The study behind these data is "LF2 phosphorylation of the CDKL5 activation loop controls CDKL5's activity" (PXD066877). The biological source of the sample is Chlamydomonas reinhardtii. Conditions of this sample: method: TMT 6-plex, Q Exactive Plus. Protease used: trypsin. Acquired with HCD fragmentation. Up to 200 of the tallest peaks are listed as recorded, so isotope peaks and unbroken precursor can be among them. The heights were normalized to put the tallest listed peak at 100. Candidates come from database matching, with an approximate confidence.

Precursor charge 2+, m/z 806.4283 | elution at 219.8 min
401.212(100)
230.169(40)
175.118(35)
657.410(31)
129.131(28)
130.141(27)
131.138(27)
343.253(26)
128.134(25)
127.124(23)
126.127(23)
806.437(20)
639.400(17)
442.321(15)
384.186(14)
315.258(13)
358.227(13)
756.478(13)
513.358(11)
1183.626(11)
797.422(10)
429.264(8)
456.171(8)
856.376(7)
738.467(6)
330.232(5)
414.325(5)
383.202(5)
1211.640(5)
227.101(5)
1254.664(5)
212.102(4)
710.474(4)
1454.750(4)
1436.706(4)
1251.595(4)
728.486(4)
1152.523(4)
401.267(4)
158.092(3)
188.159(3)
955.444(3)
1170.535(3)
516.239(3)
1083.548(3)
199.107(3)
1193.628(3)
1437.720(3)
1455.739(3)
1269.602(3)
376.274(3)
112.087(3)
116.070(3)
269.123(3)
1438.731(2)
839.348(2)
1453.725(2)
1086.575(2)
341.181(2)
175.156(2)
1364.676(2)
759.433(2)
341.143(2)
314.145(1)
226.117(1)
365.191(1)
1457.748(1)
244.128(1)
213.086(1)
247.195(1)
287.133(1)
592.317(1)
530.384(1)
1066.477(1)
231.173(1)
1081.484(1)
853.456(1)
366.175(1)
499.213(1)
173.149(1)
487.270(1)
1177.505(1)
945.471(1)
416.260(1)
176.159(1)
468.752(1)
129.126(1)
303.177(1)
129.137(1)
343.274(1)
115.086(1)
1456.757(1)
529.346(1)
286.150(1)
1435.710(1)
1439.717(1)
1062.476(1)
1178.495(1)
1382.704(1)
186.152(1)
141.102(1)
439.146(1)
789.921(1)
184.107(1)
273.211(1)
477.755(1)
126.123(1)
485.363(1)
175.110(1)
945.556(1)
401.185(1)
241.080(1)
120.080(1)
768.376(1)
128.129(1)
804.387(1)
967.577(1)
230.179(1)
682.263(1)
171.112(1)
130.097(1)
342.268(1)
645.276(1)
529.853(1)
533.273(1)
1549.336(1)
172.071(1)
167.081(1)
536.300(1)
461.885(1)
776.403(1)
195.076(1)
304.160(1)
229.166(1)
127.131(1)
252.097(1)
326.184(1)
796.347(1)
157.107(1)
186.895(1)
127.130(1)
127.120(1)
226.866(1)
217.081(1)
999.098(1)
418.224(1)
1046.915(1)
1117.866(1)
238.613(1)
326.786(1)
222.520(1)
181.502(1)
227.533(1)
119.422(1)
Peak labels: no ion series assigned
Proposed peptide: no confident match